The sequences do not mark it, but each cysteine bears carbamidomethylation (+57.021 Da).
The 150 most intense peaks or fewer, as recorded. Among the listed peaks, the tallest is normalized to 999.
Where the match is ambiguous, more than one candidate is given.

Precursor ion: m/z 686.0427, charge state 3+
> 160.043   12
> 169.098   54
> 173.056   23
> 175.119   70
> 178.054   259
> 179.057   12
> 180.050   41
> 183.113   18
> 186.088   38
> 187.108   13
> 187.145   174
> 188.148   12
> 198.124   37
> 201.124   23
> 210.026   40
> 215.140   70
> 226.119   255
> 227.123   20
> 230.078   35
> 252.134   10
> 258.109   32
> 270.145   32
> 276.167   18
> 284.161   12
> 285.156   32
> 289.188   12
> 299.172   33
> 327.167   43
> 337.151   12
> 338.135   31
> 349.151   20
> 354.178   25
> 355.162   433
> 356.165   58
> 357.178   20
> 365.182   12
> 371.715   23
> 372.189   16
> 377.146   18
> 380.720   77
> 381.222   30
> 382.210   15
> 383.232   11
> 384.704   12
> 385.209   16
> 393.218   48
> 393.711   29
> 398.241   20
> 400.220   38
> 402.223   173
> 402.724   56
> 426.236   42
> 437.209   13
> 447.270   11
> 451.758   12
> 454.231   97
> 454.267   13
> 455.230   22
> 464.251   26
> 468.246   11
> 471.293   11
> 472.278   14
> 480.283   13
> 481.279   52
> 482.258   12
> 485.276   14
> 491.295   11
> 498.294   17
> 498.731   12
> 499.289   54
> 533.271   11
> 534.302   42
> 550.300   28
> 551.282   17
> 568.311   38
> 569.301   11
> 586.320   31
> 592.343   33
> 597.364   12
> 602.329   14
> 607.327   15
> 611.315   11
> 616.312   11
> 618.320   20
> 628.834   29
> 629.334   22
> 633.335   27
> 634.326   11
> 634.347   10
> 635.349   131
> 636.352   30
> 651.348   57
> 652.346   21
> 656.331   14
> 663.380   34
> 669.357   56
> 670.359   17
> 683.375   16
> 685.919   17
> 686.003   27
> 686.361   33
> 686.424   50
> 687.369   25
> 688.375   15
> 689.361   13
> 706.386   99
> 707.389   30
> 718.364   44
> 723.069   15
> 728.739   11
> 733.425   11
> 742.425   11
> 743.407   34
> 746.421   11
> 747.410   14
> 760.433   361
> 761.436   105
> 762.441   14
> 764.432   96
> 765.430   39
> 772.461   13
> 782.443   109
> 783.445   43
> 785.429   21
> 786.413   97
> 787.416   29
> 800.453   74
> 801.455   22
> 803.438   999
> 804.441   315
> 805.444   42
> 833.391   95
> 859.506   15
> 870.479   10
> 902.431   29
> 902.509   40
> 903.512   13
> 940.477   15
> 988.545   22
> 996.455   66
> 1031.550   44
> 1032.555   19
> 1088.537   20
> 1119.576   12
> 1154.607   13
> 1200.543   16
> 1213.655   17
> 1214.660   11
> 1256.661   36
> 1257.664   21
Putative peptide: TIGQVSTIPQEVPATSK[Carbamyl]TR
How sure: 0.90
Other contenders: none in contention
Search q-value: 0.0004
Taxon: Candidatus Nitrospira
Order not shown by the fragments: T1-I2, G3-Q4, T7-I8, P9-Q10
Fragment annotation:
175.119 y1
276.167 y2
447.270 y3
534.302 y4
635.349 y5
706.386 y6
803.438 y7
402.223 y7^2
902.509 y8
451.758 y8^2
1031.550 y9
1256.661 y11
628.834 y11^2
215.140 b2
400.220 b4
499.289 b5
586.320 b6
800.453 b8
1154.607 b11
618.320 y5-NH3
689.361 y6-NH3
785.429 y7-H2O
786.413 y7-NH3
393.218 y7-H2O^2
393.711 y7-NH3^2
382.210 b4-H2O
481.279 b5-H2O
482.258 b5-NH3
568.311 b6-H2O
669.357 b7-H2O
782.443 b8-H2O
187.145 a2
471.293 a5
772.461 a8
169.098 int(PA)
186.088 int(GQ)
187.108 int(VS)
198.124 int(PQ-CO)
226.119 int(PQ)
252.134 int(PAT-H2O)
258.109 int(QE)
270.145 int(PAT)
285.156 int(GQV)
299.172 int(IGQ)
337.151 int(PQE-H2O)
355.162 int(PQE)
357.178 int(QEV)
372.189 int(GQVS)
398.241 int(IGQV)
454.231 int(PQEV)
468.246 int(IPQE)
551.282 int(PQEVP)
188.148 a2 isotope
227.123 int(PQ) isotope
356.165 int(PQE) isotope
402.724 y7^2 isotope
455.230 int(PQEV) isotope
629.334 y11^2 isotope
636.352 y5 isotope
670.359 b7-H2O isotope
707.389 y6 isotope
783.445 b8-H2O isotope
787.416 y7-NH3 isotope
801.455 b8 isotope
804.441 y7 isotope
805.444 y7 2nd isotope
903.512 y8 isotope
1032.555 y9 isotope
1257.664 y11 isotope

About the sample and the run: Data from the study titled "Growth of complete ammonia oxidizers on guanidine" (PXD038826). The origin of the sample is Candidatus Nitrospira inopinata. Proteolysis: trypsin. Acquisition: HCD on Q Exactive HF.